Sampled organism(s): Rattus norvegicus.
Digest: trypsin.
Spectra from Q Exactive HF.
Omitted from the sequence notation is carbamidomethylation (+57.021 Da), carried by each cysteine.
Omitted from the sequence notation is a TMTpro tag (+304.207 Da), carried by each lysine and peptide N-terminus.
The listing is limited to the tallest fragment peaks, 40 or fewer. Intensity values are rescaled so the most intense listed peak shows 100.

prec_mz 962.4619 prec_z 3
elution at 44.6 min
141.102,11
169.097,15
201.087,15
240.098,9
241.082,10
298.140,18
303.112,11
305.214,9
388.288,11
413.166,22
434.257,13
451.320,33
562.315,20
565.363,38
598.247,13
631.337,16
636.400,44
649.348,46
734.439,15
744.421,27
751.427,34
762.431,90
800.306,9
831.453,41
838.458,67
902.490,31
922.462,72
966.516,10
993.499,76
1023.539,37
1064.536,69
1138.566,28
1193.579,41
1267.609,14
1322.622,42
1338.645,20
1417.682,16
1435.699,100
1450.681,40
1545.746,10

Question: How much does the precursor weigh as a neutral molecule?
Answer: M = (m/z − 1.00728) × 3 = 2884.364 Da.

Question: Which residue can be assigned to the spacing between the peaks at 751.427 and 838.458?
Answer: The interval measures 87.031 and matches serine (S), residue mass 87.032.

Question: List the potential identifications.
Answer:
- EQSICAAEEQPAEDGQSDANK (99%)

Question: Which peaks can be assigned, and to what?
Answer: 451.320 y1 | 565.363 y2 | 636.400 y3 | 751.427 y4 | 838.458 y5 | 966.516 y6 | 1023.539 y7 | 1138.566 y8 | 1267.609 y9 | 1338.645 y10 | 1435.699 y11 | 434.257 b1 | 562.315 b2 | 649.348 b3 | 762.431 b4 | 922.462 b5 | 993.499 b6 | 1064.536 b7 | 1193.579 b8 | 1322.622 b9 | 1450.681 b10 | 1417.682 y11-H2O | 1545.746 y12-H2O | 631.337 b3-H2O | 744.421 b4-H2O | 734.439 a4 | 141.102 int(PA-CO) | 169.097 int(PA) | 201.087 int(AE) | 298.140 int(PAE) | 303.112 int(CAA) | 413.166 int(PAED) | 598.247 int(PAEDGQ) | 305.214 cleaved tag

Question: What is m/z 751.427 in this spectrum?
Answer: m/z 751.427 is assigned as y4, that is, the last 4 residues (DANK), charge 1+.

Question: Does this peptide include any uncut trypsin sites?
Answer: None.

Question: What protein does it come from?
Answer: SEC63 homolog, protein translocation regulator (Sec63, A0A8I5ZYJ9), residues 486 to 506.